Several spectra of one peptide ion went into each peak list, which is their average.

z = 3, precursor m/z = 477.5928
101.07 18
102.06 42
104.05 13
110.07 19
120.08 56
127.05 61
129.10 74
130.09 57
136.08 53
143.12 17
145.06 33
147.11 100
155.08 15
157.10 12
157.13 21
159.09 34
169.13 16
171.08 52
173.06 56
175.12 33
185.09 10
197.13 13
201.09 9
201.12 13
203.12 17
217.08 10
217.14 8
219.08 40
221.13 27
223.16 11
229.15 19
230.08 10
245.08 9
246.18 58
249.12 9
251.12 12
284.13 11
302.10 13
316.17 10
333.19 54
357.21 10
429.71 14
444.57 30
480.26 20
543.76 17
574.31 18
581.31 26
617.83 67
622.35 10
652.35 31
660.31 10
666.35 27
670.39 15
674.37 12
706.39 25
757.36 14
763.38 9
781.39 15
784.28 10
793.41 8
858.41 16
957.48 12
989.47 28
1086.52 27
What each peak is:
ion	m/z
y1	147.11
y1-H2O	129.10
y11++	617.83
y2	246.18
y1-NH3	130.09
immonium F	120.08
immonium E	102.06
y12+++	444.57
y12++	666.35
y2-NH3	229.15
y10++	574.31
a2	169.13
b2	197.13
b9	957.48
y3-H2O	357.21
Best hit: VPSFRPGDTVEVK - 99%
Calculated mass: 1429.7565 Da
Share of listed intensity explained: 37%
Source protein: Large ribosomal subunit protein bL19 (rplS, P0A7K6)
Stretches of unproven order: F4-T9, V10-E11

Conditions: The sample was obtained from Escherichia coli. Peptide fragmentation: HCD.